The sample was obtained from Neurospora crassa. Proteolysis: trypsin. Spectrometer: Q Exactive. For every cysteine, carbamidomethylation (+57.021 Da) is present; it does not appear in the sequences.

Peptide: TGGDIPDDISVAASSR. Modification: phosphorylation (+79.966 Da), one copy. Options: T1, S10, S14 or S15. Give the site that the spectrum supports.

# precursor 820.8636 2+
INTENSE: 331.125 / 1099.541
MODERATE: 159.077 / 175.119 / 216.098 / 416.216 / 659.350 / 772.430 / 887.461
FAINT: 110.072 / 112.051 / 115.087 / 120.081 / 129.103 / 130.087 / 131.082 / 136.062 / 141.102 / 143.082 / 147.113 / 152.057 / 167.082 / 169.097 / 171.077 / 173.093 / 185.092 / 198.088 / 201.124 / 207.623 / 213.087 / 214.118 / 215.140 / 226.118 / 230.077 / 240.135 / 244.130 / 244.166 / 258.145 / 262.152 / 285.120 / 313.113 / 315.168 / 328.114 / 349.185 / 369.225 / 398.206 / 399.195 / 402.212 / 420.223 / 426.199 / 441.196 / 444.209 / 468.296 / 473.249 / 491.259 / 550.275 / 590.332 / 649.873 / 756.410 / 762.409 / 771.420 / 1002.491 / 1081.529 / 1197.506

The site of modification is S10; the peptide is TGGDIPDDIS[Phospho]VAASSR. The evidence from y3 at 349.185, y4 at 420.223 and y5 at 491.259 fits S10 and not S14. Agreement with y2 at 262.152, y3 at 349.185 and y5 at 491.259 is found for S10 but not for S15. b2 at 159.077, b3 at 216.098 and b4 at 331.125 can be matched with the modification on S10, but not with it on T1.

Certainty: 99%
Fragment annotation: {"175.119": "y1", "262.152": "y2", "349.185": "y3", "420.223": "y4", "491.259": "y5", "590.332": "y6", "1197.506": "y11", "159.077": "b2", "216.098": "b3", "331.125": "b4", "444.209": "b5", "402.212": "y4-18", "473.249": "y5-18", "659.350": "y7-98", "772.430": "y8-98", "887.461": "y9-98", "1002.491": "y10-98", "1099.541": "y11-98", "550.275": "y11-98^2", "198.088": "b3-18", "313.113": "b4-18", "426.199": "b5-18", "131.082": "a2", "416.216": "a5", "115.087": "int(AA-28)", "143.082": "int(AA)", "185.092": "int(PD-28)", "213.087": "int(PD)", "230.077": "int(GGD)", "328.114": "int(PDD)", "441.196": "int(DIPD)"}